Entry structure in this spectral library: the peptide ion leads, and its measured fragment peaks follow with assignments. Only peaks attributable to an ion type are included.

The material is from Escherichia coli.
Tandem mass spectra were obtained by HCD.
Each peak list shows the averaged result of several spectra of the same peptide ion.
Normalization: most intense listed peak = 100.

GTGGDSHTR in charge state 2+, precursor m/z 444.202
<peaks>
(110.070 : 17) "H immonium"
(131.080 : 32) "a2"
(141.064 : 16) "b2-H2O"
(159.075 : 19) "b2"
(175.117 : 24) "y1"
(198.085 : 9) "b3-H2O"
(250.630 : 11) "y4++"
(276.163 : 20) "y2"
(336.654 : 10) "y6++"
(356.158 : 11) "y7-H2O++"
(365.164 : 37) "y7++"
(406.684 : 8) "y8-H2O++"
(413.222 : 11) "y3"
(415.689 : 13) "y8++"
(435.191 : 11) "parent-H2O++"
(500.252 : 46) "y4"
(615.279 : 16) "y5"
(672.298 : 25) "y6"
(711.315 : 8) "y7-H2O"
(712.299 : 9) "y7-NH3"
(729.319 : 100) "y7"
</peaks>
Match confidence: 0.99

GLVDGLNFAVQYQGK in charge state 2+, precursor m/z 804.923
<peaks>
(101.071 : 20) "Q immonium"
(120.081 : 47) "F immonium"
(129.102 : 50) "y1-H2O"
(130.087 : 19) "y1-NH3"
(136.076 : 50) "Y immonium"
(143.118 : 100) "a2"
(147.113 : 37) "y1"
(171.113 : 81) "b2"
(186.124 : 8) "y2-H2O"
(187.108 : 11) "y2-NH3"
(204.135 : 38) "y2"
(270.182 : 11) "b3"
(272.124 : 19) "int. VDG"
(285.157 : 10) "int. GLN"
(286.140 : 13) "int. DGL"
(299.172 : 16) "int. AVQ"
(314.183 : 17) "y3-H2O"
(315.167 : 31) "y3-NH3"
(332.193 : 26) "y3"
(333.156 : 25) "int. NFA"
(400.184 : 7) "int. DGLN"
(420.189 : 8) "int. QYQ"
(495.257 : 43) "y4"
(606.289 : 24) "y5-NH3"
(623.316 : 26) "y5"
(722.385 : 19) "y6"
(793.424 : 18) "y7"
(940.492 : 12) "y8"
(1054.536 : 10) "y9"
</peaks>
Match confidence: 0.99

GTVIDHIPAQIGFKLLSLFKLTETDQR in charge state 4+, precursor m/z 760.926
<peaks>
(215.139 : 3) "int. LT"
(223.155 : 9) "int. HI-CO"
(227.175 : 2) "int. LL"
(240.134 : 31) "b3-H2O"
(251.150 : 10) "int. HI"
(253.093 : 18) "int. DH"
(258.145 : 10) "b3"
(276.171 : 13) "int. FK"
(285.166 : 2) "y2-H2O"
(286.151 : 4) "y2-NH3"
(297.156 : 8) "int. PAQ"
(303.177 : 100) "y2"
(328.187 : 2) "int. VID"
(343.234 : 3) "a4"
(371.230 : 3) "b4"
(418.205 : 3) "y3"
(479.262 : 8) "int. IDHI"
(495.765 : 8) "y8++"
(516.778 : 5) "b10++"
(519.252 : 16) "y4"
(569.300 : 4) "y9++"
(595.321 : 6) "a6"
(605.305 : 3) "b6-H2O"
(614.335 : 3) "int. PAQIGF"
(623.314 : 18) "b6"
(648.293 : 24) "y5"
(669.358 : 5) "y11++"
(708.405 : 9) "a7"
(718.390 : 6) "b7-H2O"
(725.899 : 6) "y12++"
(736.398 : 50) "b7"
(749.342 : 79) "y6"
(756.674 : 11) "parent-NH3++++"
(756.923 : 11) "parent-NH3++++ iso1"
(764.788 : 5) "b21+++"
(769.102 : 13) "y20+++"
(782.442 : 11) "y13++"
(795.953 : 7) "b15++"
(806.798 : 4) "y21+++"
(846.490 : 7) "y14++"
(852.493 : 6) "b16++"
(862.426 : 66) "y7"
(896.012 : 5) "b17++"
(904.489 : 11) "b9"
(913.511 : 8) "b25+++"
(920.023 : 5) "y15++"
(948.532 : 20) "y16++"
(952.553 : 5) "b18++"
(990.521 : 17) "y8"
(1005.076 : 8) "y17++"
(1026.090 : 6) "b19++"
(1032.547 : 21) "b10"
(1137.590 : 10) "y9"
(1144.644 : 4) "y20-NH3++"
(1145.632 : 14) "b11"
(1153.149 : 33) "y20++"
(1202.656 : 8) "b12"
(1250.677 : 3) "y10"
(1337.706 : 8) "y11"
(1349.723 : 12) "b13"
(1450.789 : 4) "y12"
</peaks>
Match confidence: 0.99